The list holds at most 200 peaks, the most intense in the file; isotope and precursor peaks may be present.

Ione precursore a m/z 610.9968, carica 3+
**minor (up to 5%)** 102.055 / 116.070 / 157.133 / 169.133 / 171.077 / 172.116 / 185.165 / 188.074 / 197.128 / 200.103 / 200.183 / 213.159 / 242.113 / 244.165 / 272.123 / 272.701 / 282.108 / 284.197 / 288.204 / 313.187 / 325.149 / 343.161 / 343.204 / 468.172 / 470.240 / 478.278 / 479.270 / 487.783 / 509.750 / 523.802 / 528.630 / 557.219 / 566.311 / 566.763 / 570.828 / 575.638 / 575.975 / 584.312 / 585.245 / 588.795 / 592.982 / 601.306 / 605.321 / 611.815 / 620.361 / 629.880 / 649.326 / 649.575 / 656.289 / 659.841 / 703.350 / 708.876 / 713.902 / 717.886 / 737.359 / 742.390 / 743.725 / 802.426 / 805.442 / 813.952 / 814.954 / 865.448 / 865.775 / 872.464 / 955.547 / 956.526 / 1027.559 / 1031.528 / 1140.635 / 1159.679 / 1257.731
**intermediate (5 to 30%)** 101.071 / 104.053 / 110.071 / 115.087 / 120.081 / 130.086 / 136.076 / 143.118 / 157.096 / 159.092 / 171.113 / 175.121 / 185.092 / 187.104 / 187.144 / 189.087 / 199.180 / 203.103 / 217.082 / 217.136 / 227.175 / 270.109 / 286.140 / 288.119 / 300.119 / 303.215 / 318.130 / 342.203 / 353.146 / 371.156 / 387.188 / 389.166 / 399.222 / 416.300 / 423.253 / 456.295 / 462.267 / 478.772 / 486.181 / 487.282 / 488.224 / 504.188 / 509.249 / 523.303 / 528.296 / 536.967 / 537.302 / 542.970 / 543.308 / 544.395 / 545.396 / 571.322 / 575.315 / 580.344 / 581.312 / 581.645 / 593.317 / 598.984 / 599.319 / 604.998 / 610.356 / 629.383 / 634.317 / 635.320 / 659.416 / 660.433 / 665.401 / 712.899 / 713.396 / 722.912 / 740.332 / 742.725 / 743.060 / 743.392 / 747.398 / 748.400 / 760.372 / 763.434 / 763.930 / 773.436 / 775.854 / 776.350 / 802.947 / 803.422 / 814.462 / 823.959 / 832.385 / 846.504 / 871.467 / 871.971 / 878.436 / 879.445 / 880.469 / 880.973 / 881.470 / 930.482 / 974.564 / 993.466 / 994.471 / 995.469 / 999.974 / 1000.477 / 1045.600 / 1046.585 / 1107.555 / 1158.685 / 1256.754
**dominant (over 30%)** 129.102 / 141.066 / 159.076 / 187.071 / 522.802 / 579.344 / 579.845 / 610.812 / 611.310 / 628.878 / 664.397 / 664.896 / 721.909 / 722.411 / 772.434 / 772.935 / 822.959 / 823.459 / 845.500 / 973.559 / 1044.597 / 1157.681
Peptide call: ADTTDAVLAQWDKIKR (99%)
Calculated mass: 1829.9636 Da | Share of listed intensity explained: 62% | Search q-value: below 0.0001 | Protein match: MazG family protein (Amuc_0571, B2UPD1) | Protein positions: 116-131 | Neutral mass: 1829.969 Da | Order not fixed by the main ion series: none
Fragment assignments: 101.071 = immonium Q; 143.118 = internal AV-28; 159.076 = a2; 159.092 = immonium W; 171.113 = internal AV; 175.121 = y1; 185.092 = internal TT-18; 185.165 = internal VL-28; 187.071 = b2; 188.074 = b2 M+1; 189.087 = internal DT-28; 200.103 = internal AQ; 203.103 = internal TT; 213.159 = internal VL; 217.082 = internal DT; 270.109 = b3-18; 272.701 = y4^2; 284.197 = internal AVL; 286.140 = internal DAV; 288.119 = b3; 300.119 = internal DTT-18; 303.215 = y2; 313.187 = internal LAQ; 318.130 = internal DTT; 371.156 = b4-18; 387.188 = internal TDAV; 389.166 = b4; 399.222 = internal DAVL; 416.300 = y3; 423.253 = y6^2; 478.278 = y7-18^2; 478.772 = y7-17^2; 479.270 = y7-17^2 M+1; 486.181 = b5-18; 487.282 = y7^2; 487.783 = y7^2 M+1; 504.188 = b5; 522.802 = y8^2; 523.303 = y8^2 M+1; 523.802 = y8^2 M+2; 544.395 = y4; 545.396 = y4 M+1; 557.219 = b6-18; 570.828 = y9-17^2; 579.344 = y9^2; 579.845 = y9^2 M+1; 580.344 = y9^2 M+2; 604.998 = prec-18^3; 605.321 = prec-17^3; 620.361 = y10-17^2; 628.878 = y10^2; 629.383 = y10^2 M+1; 629.880 = y10^2 M+2; 656.289 = b7-18; 659.416 = y5; 664.397 = y11^2; 664.896 = y11^2 M+1; 665.401 = y11^2 M+2; 712.899 = y12-18^2; 713.396 = y12-17^2; 713.902 = y12-17^2 M+1; 721.909 = y12^2; 722.411 = y12^2 M+1; 722.912 = y12^2 M+2; 763.434 = y13-18^2; 763.930 = y13-18^2 M+1; 772.434 = y13^2; 772.935 = y13^2 M+1; 773.436 = y13^2 M+2; 813.952 = y14-18^2; 822.959 = y14^2; 823.459 = y14^2 M+1; 823.959 = y14^2 M+2; 845.500 = y6; 846.504 = y6 M+1; 871.467 = y15-18^2; 871.971 = y15-18^2 M+1; 880.469 = y15^2; 880.973 = y15^2 M+1; 881.470 = y15^2 M+2; 955.547 = y7-18; 956.526 = y7-17; 973.559 = y7; 974.564 = y7 M+1; 1027.559 = y8-17; 1044.597 = y8; 1045.600 = y8 M+1; 1157.681 = y9; 1158.685 = y9 M+1; 1159.679 = y9 M+2; 1256.754 = y10
Looks chimeric with: MKNMIALTGIGYDIHR (3+, m/z 611.66): 703.350 = y5; 760.372 = y6; 930.482 = y8; 1031.528 = y9

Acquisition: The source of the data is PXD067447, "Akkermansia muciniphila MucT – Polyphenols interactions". The sample was taken from Akkermansia muciniphila ATCC BAA-835. Enzyme: trypsin. Tandem mass spectra were obtained on Orbitrap Exploris 480 by means of HCD fragmentation.